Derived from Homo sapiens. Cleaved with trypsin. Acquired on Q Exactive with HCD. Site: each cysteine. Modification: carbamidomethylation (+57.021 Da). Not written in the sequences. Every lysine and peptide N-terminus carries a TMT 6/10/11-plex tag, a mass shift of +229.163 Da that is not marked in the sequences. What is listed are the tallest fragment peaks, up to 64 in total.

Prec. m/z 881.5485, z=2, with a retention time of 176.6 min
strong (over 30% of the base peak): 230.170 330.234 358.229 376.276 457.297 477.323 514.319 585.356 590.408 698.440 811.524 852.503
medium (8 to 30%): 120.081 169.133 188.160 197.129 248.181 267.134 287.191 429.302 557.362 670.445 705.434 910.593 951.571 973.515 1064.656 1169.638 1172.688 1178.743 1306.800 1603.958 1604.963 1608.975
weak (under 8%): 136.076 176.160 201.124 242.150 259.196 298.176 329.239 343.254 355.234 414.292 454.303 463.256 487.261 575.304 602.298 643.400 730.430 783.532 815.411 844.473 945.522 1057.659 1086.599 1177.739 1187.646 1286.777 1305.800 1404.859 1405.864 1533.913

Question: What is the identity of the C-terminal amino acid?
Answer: K, lysine.

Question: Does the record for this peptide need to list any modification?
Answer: None to report.

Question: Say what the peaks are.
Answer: 376.276 is y1 +K, 477.323 is y2 +T, 590.408 is y3 +L, 705.434 is y4 +D, 852.503 is y5 +F, 951.571 is y6 +V, 1064.656 is y7 +L, 1177.739 is y8 +L, 1305.800 is y10 +GA, 1404.859 is y11 +V, 287.191 is b1 +G, 358.229 is b2 +A, 457.297 is b3 +V, 514.319 is b4 +G, 585.356 is b5 +A, 698.440 is b6 +L, 811.524 is b7 +L, 910.593 is b8 +V, 1057.659 is b9 +F, 1172.688 is b10 +D, 259.196 is a1, 330.234 is a2, 429.302 is a3, 557.362 is a5, 670.445 is a6, 783.532 is a7, 242.150 is internal-GAL, 355.234 is internal-GALL, 120.081 is imm(F), 230.170 is whole tag, 1178.743 is y8+i, 1306.800 is y10+i, 1405.864 is y11+i

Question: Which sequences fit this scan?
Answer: GAVGALLVFDLTK
Estimated probability: 99%

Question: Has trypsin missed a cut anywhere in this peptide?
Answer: No missed cleavages.

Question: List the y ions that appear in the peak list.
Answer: y1, y2, y3, y4, y5, y6, y7, y8, y10 and y11.

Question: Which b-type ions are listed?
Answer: b1, b2, b3, b4, b5, b6, b7, b8, b9 and b10.